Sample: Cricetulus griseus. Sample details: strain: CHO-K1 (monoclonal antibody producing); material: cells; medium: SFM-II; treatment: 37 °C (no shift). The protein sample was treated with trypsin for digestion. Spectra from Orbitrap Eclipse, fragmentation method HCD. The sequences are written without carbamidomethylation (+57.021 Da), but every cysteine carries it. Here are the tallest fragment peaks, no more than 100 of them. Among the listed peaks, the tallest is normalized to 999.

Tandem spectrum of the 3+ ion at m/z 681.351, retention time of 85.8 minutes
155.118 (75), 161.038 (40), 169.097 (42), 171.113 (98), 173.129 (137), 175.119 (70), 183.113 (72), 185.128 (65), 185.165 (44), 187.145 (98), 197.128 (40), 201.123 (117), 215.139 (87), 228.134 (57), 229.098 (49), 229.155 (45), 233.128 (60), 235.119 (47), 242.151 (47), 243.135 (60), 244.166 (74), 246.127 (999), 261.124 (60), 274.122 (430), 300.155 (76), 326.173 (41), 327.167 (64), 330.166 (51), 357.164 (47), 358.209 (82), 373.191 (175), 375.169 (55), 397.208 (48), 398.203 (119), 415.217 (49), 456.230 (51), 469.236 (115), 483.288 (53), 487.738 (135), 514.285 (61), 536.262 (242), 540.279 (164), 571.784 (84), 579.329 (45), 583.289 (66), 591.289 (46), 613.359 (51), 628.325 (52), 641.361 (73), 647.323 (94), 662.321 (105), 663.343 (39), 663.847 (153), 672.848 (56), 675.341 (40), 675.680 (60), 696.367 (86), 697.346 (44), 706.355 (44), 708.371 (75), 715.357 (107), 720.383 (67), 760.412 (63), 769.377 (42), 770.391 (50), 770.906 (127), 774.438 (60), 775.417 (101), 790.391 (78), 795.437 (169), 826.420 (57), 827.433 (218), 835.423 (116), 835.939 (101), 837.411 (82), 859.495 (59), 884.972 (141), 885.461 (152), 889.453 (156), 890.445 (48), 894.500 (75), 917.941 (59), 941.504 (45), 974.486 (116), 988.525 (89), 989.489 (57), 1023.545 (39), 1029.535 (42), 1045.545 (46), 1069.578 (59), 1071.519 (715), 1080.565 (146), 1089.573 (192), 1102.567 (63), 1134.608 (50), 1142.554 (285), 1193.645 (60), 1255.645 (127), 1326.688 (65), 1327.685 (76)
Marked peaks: AP internal 169.097, y1+ 175.119, LA internal 185.128, TL-CO internal 187.145, TL-H2O internal 197.128, TL internal 215.139, PH internal 235.119, IQ internal 242.151, a2+ 246.127, b2+ 274.122, VET internal 330.166, b3+ 373.191, ETLA internal 415.217, y7++ 487.738, y8++ 536.262, y9++ 571.784, y4+ 579.329, y10++ 628.325, y11++ 663.847, precursor-H2O+++ 675.341, precursor-NH3+++ 675.680, y5+ 708.371, y12++ 720.383, b7-H2O+ 769.377, y13++ 770.906, y14-H2O++ 826.420, y14++ 835.423, y6+ 837.411, y15++ 884.972, y16++ 941.504, y7+ 974.486, y8+ 1071.519, y9+ 1142.554, y10+ 1255.645, y11+ 1326.688, y11+ 13C 1327.685
Proposed peptides:
1. CLVETLALAPHEEYIQR	0.99
Formula: C90H144N24O28S
Monoisotopic mass: 2041.0303 Da
Bonds covered: 14 of 16
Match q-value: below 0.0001
Measured neutral mass: 2041.031 Da
Residues whose order the peaks leave open: Y14-Q16